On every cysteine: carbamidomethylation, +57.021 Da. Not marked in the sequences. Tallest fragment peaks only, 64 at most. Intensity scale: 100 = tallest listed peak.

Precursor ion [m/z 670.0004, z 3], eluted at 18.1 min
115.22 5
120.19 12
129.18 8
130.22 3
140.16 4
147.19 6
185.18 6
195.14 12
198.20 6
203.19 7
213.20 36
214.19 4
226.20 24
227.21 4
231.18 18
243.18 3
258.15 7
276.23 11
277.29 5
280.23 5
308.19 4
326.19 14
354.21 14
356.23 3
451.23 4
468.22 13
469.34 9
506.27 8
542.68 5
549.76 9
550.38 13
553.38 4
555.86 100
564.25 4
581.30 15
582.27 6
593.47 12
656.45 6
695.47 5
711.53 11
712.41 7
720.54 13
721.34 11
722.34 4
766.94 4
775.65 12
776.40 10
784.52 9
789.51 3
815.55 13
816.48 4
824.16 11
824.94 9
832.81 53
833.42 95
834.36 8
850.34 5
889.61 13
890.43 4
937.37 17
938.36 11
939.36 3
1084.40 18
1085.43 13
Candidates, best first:
1) ETLPQQNIFSESKTEEK	99%
PTMs: none
Formula: C86H138N22O33
Calculated mass: 2006.9797 Da
Error: -0.1 ppm
Backbone bonds with an ion: 11 of 16
Organism: Drosophila melanogaster
Neutral mass: 2006.979 Da
Stretches of unproven order: E1-T2, N7-I8, E11-K13, T14-E15
Marked peaks: 120.19: immonium F, 129.18: y1-H2O, 147.19: y1, 213.20: b2-H2O, 231.18: b2, 258.15: y2-H2O, 276.23: y2, 326.19: b3-H2O, 506.27: y4, 542.68: y9++, 555.86: y14+++, 593.47: y15+++, 656.45: y11++, 711.53: y12-H2O++, 720.54: y12++, 784.52: y13++, 832.81: y14++, 850.34: y7, 889.61: y15++, 937.37: y8, 938.36: y8 iso1, 1084.40: y9, 1085.43: y9 iso1

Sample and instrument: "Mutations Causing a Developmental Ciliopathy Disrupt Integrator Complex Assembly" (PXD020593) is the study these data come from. The study covers Drosophila melanogaster and Homo sapiens. Sample details: strain: S2. The peptides come from proteins digested with trypsin. The instrument in this experiment was Orbitrap Fusion. Expect fragment mass errors of up to 0.5 m/z.